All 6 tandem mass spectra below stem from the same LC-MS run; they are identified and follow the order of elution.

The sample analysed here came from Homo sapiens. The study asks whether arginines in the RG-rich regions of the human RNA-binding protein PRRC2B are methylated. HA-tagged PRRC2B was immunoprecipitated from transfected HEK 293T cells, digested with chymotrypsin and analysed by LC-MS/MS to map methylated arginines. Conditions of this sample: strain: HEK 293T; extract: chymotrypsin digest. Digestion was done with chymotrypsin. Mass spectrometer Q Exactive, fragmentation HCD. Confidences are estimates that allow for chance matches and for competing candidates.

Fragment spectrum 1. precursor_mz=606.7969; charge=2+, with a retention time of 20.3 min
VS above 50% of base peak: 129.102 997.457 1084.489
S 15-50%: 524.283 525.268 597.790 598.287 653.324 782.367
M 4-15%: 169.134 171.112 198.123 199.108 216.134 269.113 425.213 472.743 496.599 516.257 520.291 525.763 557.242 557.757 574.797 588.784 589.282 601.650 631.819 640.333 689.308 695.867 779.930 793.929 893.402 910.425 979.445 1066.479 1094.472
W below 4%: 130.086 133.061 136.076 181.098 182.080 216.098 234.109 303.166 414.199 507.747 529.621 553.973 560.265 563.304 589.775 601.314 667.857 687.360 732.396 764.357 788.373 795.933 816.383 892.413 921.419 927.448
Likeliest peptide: KSSQEEVRSY
ID confidence: 0.99
Precursor error: +0.8 ppm
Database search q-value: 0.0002
Identified fragments:
182.080 → y1
269.113 → y2
425.213 → y3
524.283 → y4
653.324 → y5
782.367 → y6
910.425 → y7
997.457 → y8
1084.489 → y9
216.134 → b2
303.166 → b3
560.265 → b5
689.308 → b6
788.373 → b7
472.743 → b8(2+)
516.257 → b9(2+)
764.357 → y6-H2O
892.413 → y7-H2O
893.402 → y7-NH3
979.445 → y8-H2O
1066.479 → y9-H2O
198.123 → b2-H2O
199.108 → b2-NH3
414.199 → b4-NH3
927.448 → b8-NH3
507.747 → b9-NH3(2+)
597.790 → precursor-H2O(2+)
598.287 → precursor-NH3(2+)
216.098 → internal-SQ
136.076 → Y immonium

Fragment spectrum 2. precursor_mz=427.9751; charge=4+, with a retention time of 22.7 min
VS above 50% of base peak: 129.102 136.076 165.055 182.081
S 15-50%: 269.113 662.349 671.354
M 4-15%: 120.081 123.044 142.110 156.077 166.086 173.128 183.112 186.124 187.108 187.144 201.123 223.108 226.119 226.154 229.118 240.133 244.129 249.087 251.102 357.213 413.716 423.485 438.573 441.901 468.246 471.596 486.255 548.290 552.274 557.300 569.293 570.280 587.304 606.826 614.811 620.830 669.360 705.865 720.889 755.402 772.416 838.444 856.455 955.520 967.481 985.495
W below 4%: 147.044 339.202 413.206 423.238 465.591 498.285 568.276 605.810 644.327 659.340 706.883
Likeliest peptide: LDKETGKPKGDATVSY
ID confidence: 0.99
Precursor error: +2.0 ppm
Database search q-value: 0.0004
Identified fragments:
182.081 → y1
269.113 → y2
229.118 → b2
357.213 → b3
486.255 → b4
587.304 → b5
644.327 → b6
772.416 → b7
620.830 → b12(2+)
671.354 → b13(2+)
720.889 → b14(2+)
251.102 → y2-H2O
339.202 → b3-H2O
468.246 → b4-H2O
569.293 → b5-H2O
570.280 → b5-NH3
662.349 → b13-H2O(2+)
201.123 → a2
186.124 → internal-GK
187.108 → internal-VS
226.154 → internal-KP
244.129 → internal-DK
136.076 → Y immonium

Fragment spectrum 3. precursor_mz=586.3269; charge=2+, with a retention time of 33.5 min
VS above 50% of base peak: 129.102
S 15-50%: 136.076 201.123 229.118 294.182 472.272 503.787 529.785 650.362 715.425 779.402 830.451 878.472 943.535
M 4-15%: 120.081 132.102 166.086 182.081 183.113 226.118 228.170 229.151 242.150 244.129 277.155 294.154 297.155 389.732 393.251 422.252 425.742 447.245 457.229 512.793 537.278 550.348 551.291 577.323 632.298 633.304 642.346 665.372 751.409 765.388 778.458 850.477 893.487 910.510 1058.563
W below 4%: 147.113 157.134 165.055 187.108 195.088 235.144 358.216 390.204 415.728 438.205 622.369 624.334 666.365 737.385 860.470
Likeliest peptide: LDIDKGHVKF
ID confidence: 0.99
Precursor error: -0.4 ppm
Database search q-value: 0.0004
Identified fragments:
166.086 → y1
294.182 → y2
393.251 → y3
715.425 → y6
358.216 → y6(2+)
830.451 → y7
415.728 → y7(2+)
943.535 → y8
472.272 → y8(2+)
1058.563 → y9
529.785 → y9(2+)
229.118 → b2
457.229 → b4
642.346 → b6
779.402 → b7
390.204 → b7(2+)
878.472 → b8
503.787 → b9(2+)
277.155 → y2-NH3
624.334 → b6-H2O
860.470 → b8-H2O
201.123 → a2
751.409 → a7
850.477 → a8
577.323 → precursor-H2O(2+)
195.088 → internal-GH
228.170 → internal-VK
244.129 → internal-DK
294.154 → internal-GHV
422.252 → internal-KGHV
120.081 → F immonium

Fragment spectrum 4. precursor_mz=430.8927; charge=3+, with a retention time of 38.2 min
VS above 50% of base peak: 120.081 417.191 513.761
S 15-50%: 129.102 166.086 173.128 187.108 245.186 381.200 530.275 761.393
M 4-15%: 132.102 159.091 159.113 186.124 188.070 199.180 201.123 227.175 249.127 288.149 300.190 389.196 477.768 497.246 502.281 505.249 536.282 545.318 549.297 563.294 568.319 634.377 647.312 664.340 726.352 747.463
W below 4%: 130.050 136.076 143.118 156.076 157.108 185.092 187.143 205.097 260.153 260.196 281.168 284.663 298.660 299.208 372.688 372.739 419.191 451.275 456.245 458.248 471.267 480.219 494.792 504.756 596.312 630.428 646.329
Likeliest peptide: RMELPQRDVF
ID confidence: 0.99
Precursor error: +1.0 ppm
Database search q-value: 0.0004
Identified fragments:
166.086 → y1
536.282 → y4
664.340 → y5
761.393 → y6
381.200 → y6(2+)
288.149 → b2
417.191 → b3
530.275 → b4
456.245 → b7(2+)
513.761 → b8(2+)
563.294 → b9(2+)
646.329 → y5-H2O
647.312 → y5-NH3
372.688 → y6-NH3(2+)
504.756 → b8-H2O(2+)
505.249 → b8-NH3(2+)
260.153 → a2
389.196 → a3
502.281 → a4
497.246 → internal-PQRD
596.312 → internal-PQRDV
120.081 → F immonium

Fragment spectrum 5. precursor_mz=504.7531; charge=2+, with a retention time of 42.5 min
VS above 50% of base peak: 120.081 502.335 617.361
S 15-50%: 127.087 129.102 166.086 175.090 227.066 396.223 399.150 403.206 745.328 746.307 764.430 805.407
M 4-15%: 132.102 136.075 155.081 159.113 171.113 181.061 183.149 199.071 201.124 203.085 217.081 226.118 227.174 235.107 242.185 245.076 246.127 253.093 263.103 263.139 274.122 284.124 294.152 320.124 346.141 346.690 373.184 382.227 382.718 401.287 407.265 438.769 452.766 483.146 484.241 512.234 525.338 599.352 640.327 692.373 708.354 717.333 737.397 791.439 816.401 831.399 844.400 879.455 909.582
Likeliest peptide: EDFDTRIL
ID confidence: 0.99
Precursor error: -0.7 ppm
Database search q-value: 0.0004
Identified fragments:
132.102 → y1
401.287 → y3
502.335 → y4
617.361 → y5
764.430 → y6
382.718 → y6(2+)
879.455 → y7
245.076 → b2
227.174 → y2-H2O
599.352 → y5-H2O
227.066 → b2-H2O
746.307 → b6-H2O
217.081 → a2
235.107 → internal-DF-CO
263.103 → internal-DF
373.184 → internal-DTR
120.081 → F immonium

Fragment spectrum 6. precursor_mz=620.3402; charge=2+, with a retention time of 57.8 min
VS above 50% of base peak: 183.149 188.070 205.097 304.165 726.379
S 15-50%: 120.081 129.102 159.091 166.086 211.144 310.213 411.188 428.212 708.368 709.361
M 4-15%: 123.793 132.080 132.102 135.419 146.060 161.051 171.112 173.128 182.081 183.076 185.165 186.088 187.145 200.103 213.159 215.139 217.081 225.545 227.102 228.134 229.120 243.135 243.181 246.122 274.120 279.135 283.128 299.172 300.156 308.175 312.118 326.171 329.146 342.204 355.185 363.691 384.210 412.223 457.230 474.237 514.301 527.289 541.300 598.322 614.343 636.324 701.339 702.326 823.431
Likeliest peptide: QAEVLGQPIVW
ID confidence: 0.99
Precursor error: -0.1 ppm
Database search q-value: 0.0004
Identified fragments:
205.097 → y1
304.165 → y2
514.301 → y4
200.103 → b2
329.146 → b3
428.212 → b4
541.300 → b5
598.322 → b6
726.379 → b7
823.431 → b8
183.076 → b2-NH3
312.118 → b3-NH3
411.188 → b4-NH3
708.368 → b7-H2O
709.361 → b7-NH3
299.172 → internal-LGQ
300.156 → internal-AEV
310.213 → internal-PIV
342.204 → internal-EVL
159.091 → W immonium